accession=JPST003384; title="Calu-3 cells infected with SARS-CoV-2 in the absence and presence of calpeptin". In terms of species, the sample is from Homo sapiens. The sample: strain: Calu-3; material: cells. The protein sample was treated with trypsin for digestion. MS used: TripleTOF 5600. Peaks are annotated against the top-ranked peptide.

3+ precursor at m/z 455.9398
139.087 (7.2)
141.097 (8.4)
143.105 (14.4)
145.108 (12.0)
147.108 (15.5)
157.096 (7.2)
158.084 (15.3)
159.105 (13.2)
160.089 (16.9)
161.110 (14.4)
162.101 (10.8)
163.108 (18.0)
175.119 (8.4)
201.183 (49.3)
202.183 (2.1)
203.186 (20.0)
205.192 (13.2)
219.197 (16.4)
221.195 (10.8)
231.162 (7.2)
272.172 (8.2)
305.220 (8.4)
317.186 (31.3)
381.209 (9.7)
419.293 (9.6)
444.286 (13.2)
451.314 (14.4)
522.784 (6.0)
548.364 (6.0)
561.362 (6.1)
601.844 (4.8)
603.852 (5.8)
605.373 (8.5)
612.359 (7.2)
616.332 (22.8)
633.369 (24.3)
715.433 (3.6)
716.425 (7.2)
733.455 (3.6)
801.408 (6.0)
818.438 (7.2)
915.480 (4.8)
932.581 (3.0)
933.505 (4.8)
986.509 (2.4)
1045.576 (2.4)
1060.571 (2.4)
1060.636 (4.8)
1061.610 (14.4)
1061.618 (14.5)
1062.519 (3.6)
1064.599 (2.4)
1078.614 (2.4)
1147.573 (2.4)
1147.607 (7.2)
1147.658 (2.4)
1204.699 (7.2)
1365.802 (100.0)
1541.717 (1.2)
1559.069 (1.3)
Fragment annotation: 231.162 = b1++; 317.186 = b3++; 381.209 = b4++; 451.314 = y1+; 548.364 = y2+; 605.373 = a3+; 616.332 = b3-NH3+; 633.369 = b3+; 715.433 = y4-H2O+; 716.425 = y4-NH3+; 733.455 = y4+; 801.408 = b5-NH3+; 818.438 = b5+; 915.480 = b6+; 1365.802 = precursor+
Peptide: [iTRAQ8plex]-RGDQGPK[iTRAQ8plex] (prob. 98%)
Formula: C44[13C]14H100N18[15N]2O17
Monoisotopic mass: 1364.7986 Da
Precursor error: -0.7 ppm
From protein: Eukaryotic translation initiation factor 4 gamma 1 (EIF4G1, Q04637)
Residues: 994-1000
Precursor neutral mass: 1364.798 Da